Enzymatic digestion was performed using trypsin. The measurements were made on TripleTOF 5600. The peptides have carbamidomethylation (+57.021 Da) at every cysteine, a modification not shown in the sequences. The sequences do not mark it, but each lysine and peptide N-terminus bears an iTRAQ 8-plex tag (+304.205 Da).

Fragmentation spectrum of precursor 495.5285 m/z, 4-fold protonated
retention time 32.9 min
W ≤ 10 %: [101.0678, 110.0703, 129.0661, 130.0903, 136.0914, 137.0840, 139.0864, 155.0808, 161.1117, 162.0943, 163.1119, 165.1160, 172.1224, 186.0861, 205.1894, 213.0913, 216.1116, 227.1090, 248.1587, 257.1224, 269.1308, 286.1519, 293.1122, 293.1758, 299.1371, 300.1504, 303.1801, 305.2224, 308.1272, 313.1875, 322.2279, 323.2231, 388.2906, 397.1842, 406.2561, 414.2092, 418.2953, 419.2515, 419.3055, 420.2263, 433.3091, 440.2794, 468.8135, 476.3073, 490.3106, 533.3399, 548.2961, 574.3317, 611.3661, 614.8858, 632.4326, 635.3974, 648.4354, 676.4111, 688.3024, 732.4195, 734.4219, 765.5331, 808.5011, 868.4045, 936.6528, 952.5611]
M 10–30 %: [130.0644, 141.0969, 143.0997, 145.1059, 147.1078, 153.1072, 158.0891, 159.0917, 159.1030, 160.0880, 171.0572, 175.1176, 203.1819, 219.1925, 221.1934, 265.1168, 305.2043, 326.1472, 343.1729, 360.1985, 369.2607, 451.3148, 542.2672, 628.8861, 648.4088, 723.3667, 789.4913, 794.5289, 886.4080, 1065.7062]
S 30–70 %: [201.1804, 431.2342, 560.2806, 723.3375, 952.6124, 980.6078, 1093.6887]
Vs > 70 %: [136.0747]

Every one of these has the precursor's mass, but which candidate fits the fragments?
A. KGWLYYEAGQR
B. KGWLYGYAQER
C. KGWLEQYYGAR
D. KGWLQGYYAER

Choice A, KGWLYYEAGQR.

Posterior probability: 0.99
Marked peaks: AG internal = 129.07, Y immonium = 136.07, W immonium = 159.09, y1 = 175.12, GQ internal = 186.09, AGQ internal = 257.12, YE-CO internal = 265.12, y2-NH3 = 286.15, YE internal = 293.11, y2 = 303.18, y3-NH3 = 343.17, y3 = 360.20, b1(2+) = 369.26, y4-NH3 = 414.21, y4 = 431.23, y5-H2O = 542.27, y5 = 560.28, b5(2+) = 628.89, y6 = 723.34, b2 = 794.53, y7-H2O = 868.40, y7 = 886.41, a3 = 952.61, b3 = 980.61, a4 = 1065.71, b4 = 1093.69